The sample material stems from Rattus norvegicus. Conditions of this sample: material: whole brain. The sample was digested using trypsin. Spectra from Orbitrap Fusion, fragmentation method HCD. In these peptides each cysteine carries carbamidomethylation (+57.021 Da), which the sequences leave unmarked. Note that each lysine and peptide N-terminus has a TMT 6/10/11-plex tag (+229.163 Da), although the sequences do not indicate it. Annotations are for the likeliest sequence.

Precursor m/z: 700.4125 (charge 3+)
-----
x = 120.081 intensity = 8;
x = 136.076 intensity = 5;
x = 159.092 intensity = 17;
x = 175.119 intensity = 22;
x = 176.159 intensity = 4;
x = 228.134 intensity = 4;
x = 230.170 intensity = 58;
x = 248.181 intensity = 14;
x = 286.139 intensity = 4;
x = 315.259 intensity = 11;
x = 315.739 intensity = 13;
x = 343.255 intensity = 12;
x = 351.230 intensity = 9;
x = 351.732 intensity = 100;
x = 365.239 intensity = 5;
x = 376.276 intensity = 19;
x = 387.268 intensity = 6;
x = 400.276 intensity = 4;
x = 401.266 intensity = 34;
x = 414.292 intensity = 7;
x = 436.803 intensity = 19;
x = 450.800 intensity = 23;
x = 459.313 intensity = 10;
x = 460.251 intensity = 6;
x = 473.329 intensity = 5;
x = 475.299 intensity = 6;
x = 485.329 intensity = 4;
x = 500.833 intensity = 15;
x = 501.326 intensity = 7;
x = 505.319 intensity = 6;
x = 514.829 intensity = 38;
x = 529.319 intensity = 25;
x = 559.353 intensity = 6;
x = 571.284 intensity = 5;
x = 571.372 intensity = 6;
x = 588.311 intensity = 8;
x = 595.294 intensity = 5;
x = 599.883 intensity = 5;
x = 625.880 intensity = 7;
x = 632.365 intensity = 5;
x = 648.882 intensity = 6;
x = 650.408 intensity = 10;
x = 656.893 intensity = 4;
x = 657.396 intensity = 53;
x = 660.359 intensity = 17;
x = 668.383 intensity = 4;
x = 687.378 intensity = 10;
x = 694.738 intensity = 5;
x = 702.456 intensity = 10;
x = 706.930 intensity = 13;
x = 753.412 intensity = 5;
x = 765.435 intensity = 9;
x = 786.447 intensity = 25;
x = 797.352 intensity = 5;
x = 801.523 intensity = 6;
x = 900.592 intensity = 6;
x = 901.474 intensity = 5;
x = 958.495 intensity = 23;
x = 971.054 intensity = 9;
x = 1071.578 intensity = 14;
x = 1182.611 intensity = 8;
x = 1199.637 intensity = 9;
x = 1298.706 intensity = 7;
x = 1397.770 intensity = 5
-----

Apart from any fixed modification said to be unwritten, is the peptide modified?
No.

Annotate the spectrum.
- y1, 175.12
- internal VQ, 228.13
- tag ion, 230.17
- internal LGD, 286.14
- b2(2+), 351.73
- b3(2+), 401.27
- b4(2+), 450.80
- y4, 460.25
- b5(2+), 514.83
- y5-17, 571.28
- b6(2+), 571.37
- y5, 588.31
- b7(2+), 599.88
- b8-17(2+), 648.88
- b8(2+), 657.40
- y6, 687.38
- precursor-17(3+), 694.74
- b2, 702.46
- b9(2+), 706.93
- y7, 786.45
- b3, 801.52
- b4, 900.59
- y8, 901.47
- y9, 958.50
- y10, 1071.58
- y11-17, 1182.61
- y11, 1199.64
- y12, 1298.71
- y13, 1397.77

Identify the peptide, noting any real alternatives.
KDVVQLGDVVQGVER - firm, 99%